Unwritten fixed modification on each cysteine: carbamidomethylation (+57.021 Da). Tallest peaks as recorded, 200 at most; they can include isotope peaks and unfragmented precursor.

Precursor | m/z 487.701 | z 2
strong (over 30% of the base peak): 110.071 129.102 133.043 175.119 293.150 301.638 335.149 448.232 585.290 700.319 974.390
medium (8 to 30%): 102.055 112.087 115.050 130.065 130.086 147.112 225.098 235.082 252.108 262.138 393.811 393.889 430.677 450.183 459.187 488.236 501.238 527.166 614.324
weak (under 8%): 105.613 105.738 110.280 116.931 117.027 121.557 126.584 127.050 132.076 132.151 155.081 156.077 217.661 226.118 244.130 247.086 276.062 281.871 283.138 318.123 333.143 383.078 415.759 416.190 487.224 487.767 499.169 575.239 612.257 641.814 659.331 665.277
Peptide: GGCDHLCR - near certain, 99%
Modifications: only the fixed ones
Calculated monoisotopic mass: 973.3858 Da
Order not fixed by the main ion series: none
Identified fragments: 175.119 = y(1), 335.149 = y(2), 448.232 = y(3), 585.290 = y(4), 293.150 = y(4)²⁺, 700.319 = y(5), 430.677 = y(6)²⁺, 459.187 = y(7)²⁺, 115.050 = b(2), 527.166 = b(5), 318.123 = y(2)-NH3, 450.183 = y(7)-H2O²⁺, 247.086 = a(3), 499.169 = a(5), 974.390 = prec, 276.062 = int(CD), 110.071 = imm(H), 112.087 = imm(R-NH3), 133.043 = imm(C(cam))

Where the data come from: organism=Xenopus laevis. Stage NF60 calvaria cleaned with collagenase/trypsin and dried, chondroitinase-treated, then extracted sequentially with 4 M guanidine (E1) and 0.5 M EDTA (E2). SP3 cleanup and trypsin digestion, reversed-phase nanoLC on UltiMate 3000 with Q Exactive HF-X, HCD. The sample: material: calvaria bone (frontoparietal); time: stage NF60 (metamorphic tadpole). The digestion used trypsin. Data acquired on Q Exactive HF-X. Processing: isotope clusters collapsed and converted to charge 1; other peaks left as measured.